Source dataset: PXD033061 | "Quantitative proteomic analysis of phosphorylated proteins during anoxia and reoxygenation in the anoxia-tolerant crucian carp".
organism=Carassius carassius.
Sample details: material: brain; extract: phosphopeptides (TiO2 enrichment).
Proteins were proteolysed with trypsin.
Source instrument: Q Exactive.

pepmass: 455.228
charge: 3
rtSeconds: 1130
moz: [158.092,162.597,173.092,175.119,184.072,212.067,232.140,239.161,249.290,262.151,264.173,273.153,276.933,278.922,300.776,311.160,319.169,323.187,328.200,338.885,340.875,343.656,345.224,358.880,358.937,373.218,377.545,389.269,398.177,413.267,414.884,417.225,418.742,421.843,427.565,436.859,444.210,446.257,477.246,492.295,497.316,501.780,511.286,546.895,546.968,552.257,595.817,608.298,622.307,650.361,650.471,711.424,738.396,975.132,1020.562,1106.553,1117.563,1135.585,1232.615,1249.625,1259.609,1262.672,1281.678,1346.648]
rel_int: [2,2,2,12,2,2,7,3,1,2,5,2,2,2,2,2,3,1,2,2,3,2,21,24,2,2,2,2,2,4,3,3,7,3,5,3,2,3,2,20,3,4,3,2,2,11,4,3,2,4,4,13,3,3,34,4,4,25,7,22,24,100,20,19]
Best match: NNDERDKFLGR
Reliability: 0.99
Runners-up: none
Chemical formula: C56H90N20O20
Monoisotopic mass: 1362.6640 Da
Share of listed intensity explained: 32%
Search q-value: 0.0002
Precursor neutral mass: 1362.662 Da
Residues the ladder does not order: R5-K7
Annotated peaks:
mz,ion
158.092,y1-NH3
175.119,y1
212.067,b2-NH3
232.140,y2
328.200,y3-NH3
345.224,y3
446.257,y7^2
492.295,y4
501.780,y8-H2O^2
1020.562,y8
1117.563,y9-H2O
1135.585,y9
1249.625,y10